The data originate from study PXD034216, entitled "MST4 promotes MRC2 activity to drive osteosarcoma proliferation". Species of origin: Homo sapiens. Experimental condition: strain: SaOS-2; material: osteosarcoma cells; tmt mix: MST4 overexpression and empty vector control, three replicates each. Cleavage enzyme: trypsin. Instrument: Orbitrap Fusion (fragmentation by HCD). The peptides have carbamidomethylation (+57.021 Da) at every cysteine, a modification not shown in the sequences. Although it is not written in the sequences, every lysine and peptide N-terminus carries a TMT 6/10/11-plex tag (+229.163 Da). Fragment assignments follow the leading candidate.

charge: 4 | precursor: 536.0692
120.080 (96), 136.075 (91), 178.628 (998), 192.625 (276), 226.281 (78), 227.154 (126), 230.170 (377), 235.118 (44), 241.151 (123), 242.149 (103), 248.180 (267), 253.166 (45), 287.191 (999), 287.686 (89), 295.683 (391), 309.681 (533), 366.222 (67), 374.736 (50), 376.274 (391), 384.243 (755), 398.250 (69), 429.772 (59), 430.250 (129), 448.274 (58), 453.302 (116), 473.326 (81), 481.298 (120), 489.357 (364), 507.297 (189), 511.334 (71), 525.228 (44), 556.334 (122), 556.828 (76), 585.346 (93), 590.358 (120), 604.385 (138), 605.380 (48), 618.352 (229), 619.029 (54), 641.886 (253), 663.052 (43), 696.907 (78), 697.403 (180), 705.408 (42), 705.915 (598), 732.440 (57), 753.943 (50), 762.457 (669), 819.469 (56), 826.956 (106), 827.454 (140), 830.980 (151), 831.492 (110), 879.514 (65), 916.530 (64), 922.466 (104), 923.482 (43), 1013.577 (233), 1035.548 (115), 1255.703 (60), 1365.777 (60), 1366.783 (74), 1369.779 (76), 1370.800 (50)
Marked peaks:
  376.274 y1 +K
  489.357 y2 +L
  604.385 y3 +D
  732.440 y4 +Q
  819.469 y5 +S
  916.530 y6 +P
  1013.577 y7 +P
  507.297 y7(2+)
  585.346 y8(2+) +R
  641.886 y9(2+) +I
  705.915 y10(2+) +Q
  762.457 y11(2+) +L
  830.980 y12(2+) +H
  879.514 y13(2+) +P
  619.029 y14(3+) +P
  287.191 b1 +G
  384.243 b2 +P
  481.298 b3 +P
  618.352 b4 +H
  309.681 b4(2+)
  366.222 b5(2+) +L
  430.250 b6(2+) +Q
  705.408 b11(2+)
  826.956 b13(2+) +QD
  697.403 y10-NH3(2+)
  753.943 y11-NH3(2+)
  556.334 b8-NH3(2+)
  696.907 b11-NH3(2+)
  453.302 a3
  590.358 a4
  235.118 PH internal
  242.149 LQ internal
  398.250 QIR internal
  511.334 LQIR internal
  525.228 PPSQD internal
  230.170 cleaved tag
  827.454 b13(2+) isotope
Putative IDs:
1. GPPHLQIRPPSQDLK - 99%
Chemical formula: C91[13C]8H163N25[15N]2O25
Monoisotopic mass: 2140.2523 Da
Precursor error: -2.1 ppm
Explained intensity: 68%
Species: Homo sapiens
Order taken from the database: none